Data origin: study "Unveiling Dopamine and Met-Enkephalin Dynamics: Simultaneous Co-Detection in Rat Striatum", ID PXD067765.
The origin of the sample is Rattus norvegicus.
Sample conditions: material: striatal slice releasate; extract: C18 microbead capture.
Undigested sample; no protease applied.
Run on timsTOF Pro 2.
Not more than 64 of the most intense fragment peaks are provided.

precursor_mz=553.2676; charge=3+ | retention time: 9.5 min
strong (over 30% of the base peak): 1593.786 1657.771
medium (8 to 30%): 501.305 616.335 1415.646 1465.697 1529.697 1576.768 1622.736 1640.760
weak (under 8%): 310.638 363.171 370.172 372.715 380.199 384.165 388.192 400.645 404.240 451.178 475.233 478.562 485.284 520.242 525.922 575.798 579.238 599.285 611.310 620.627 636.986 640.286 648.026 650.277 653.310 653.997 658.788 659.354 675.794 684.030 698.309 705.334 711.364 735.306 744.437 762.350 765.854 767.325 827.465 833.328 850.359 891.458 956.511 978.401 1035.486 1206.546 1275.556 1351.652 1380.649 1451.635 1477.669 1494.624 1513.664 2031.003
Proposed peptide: KNHEEEM(+15.99)KDLRNV
Posterior probability: 99%
Chemical formula: C67H112N22O25S
Calculated mass: 1656.7890 Da
Bond coverage: 7 of 12
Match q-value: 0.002
Protein: Keratin, type I cytoskeletal 10 (KRT10, P13645)
Location: 285-297
Organism: Homo sapiens
Precursor neutral mass: 1656.781 Da
Order taken from the database: L10-V13
What each peak is:
- b5-H2O++, 310.638
- b3-NH3, 363.171
- y6++, 372.715
- b3, 380.199
- b6++, 384.165
- y4, 501.305
- b9++, 579.238
- y5, 616.335
- b11-NH3++, 705.334
- y6, 744.437
- b12-NH3++, 762.350
- b6, 767.325
- y7-CH4SO, 827.465
- b7-CH4SO, 850.359
- y7, 891.458
- y8-CH4SO, 956.511
- b10-CH4SO, 1206.546
- y11-CH4SO, 1351.652
- y11, 1415.646
- y12-CH4SO, 1465.697
- y12, 1529.697
- precursor, 1657.771